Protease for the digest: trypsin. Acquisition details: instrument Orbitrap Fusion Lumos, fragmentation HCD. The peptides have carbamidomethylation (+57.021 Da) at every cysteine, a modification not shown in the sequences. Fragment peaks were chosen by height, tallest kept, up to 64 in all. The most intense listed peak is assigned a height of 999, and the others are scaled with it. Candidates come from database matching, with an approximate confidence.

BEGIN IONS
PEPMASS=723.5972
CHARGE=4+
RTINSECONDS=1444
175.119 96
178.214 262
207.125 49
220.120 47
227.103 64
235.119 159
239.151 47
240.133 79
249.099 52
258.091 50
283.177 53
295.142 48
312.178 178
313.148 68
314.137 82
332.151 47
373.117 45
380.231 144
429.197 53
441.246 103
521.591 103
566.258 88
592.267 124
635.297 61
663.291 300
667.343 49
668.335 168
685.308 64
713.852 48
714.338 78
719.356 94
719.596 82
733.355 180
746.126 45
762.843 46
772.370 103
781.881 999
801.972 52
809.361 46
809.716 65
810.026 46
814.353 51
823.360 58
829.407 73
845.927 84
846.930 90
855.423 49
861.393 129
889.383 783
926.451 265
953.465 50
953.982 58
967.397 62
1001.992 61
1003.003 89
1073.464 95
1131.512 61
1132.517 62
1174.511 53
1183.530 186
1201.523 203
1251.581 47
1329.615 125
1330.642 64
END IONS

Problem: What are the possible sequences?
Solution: SRTCSAPEPSQKPPGKPCPGPAYEHR 0.99

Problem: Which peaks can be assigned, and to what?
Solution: 781.881 is y14^2 | 889.383 is b8 | 663.291 is b6 | 926.451 is y8 | 1201.523 is b11 | 1183.530 is y10 | 733.355 is y13^2 | 312.178 is y2 | 668.335 is y18^3 | 380.231 is int. KPPG | 861.393 is a8 | 1329.615 is b12 | 592.267 is y10^2 | 772.370 is y6 | 441.246 is int. PSQK | 521.591 is y14^3 | 175.119 is y1 | 1073.464 is b10 | 845.927 is y15^2 | 314.137 is int. EPS | 829.407 is y7 | 313.148 is int. PSQ | 227.103 is int. PE | 635.297 is a6 | 1001.992 is y18^2 | 283.177 is int. PGK | 953.465 is y17^2 | 258.091 is int. PC | 667.343 is int. PEPSQK | 713.852 is b13^2 | 295.142 is int. PSQ-18 | 332.151 is b6^2

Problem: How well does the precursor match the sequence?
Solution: A theoretical m/z of 723.5973 puts the error at -0.2 ppm.

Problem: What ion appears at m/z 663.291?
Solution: That peak, m/z 663.291, is b6: the first 6 residues (SRTCSA), charge 1+.

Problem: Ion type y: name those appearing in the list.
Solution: y1, y2, y6, y7, y8, y10, y13, y14, y15, y17 and y18.

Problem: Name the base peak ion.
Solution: m/z 781.881 is assigned as y14^2, that is, the last 14 residues (PPGKPCPGPAYEHR), charge 2+.